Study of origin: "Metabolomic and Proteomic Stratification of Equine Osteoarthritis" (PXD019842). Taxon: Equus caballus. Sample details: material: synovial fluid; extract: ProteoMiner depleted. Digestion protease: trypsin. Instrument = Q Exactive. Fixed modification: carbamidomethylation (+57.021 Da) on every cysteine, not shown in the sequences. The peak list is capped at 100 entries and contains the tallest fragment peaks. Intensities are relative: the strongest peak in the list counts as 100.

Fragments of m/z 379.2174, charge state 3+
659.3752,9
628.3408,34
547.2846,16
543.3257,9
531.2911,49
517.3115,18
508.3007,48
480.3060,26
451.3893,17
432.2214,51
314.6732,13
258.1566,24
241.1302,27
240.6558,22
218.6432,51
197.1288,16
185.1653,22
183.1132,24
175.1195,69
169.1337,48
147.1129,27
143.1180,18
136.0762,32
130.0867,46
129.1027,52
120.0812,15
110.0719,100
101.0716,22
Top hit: TRLHPVQER
ID confidence: confident, 98%
Other possibilities: none
Elemental formula: C48H82N18O14; Matched intensity: 58%; Measured neutral mass: 1134.630 Da; Stretches of unproven order: T1-R2, L3-H4, Q7-E8
Explained peaks: [(101.0716, "Q immonium"), (110.0719, "H immonium"), (169.1337, "int. PV-28"), (175.1195, "y1"), (197.1288, "int. PV"), (241.1302, "b2-17"), (258.1566, "b2"), (314.6732, "y5^2+"), (432.2214, "y3"), (480.3060, "a4"), (508.3007, "b4"), (531.2911, "y4"), (628.3408, "y5")]